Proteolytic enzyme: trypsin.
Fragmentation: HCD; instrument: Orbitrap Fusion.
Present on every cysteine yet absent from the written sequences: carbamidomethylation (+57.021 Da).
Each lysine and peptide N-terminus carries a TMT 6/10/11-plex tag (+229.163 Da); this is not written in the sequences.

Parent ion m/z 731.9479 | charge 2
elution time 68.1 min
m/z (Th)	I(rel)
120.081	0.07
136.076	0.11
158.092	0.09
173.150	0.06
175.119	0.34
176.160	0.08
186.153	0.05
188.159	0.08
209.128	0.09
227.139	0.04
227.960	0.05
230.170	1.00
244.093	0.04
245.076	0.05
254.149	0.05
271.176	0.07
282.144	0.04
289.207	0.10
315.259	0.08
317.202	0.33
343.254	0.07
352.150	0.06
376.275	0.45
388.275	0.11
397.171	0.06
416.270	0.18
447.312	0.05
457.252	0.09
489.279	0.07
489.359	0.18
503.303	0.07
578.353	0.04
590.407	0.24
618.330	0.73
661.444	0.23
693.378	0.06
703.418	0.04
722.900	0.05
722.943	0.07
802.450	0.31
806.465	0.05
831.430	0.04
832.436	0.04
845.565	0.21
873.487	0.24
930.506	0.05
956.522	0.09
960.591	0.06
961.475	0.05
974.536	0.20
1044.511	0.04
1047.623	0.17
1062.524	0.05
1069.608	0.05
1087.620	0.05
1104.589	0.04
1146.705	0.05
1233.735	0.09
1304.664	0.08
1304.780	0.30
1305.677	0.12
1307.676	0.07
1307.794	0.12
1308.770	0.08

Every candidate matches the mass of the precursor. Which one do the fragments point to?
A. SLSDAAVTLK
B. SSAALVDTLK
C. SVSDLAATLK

C
The number of matched b and y ions is 8 for A, 8 for B and 15 for C.

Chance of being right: 0.99
Labelled peaks: 230.170 -> tag ion | 289.207 -> a1 | 317.202 -> b1 | 376.275 -> y1 | 388.275 -> a2 | 416.270 -> b2 | 489.359 -> y2 | 503.303 -> b3 | 590.407 -> y3 | 618.330 -> b4 | 661.444 -> y4 | 722.943 -> precursor-H2O 2+ | 802.450 -> b6 | 845.565 -> y6 | 873.487 -> b7 | 956.522 -> b8-H2O | 960.591 -> y7 | 974.536 -> b8 | 1047.623 -> y8 | 1069.608 -> b9-H2O | 1087.620 -> b9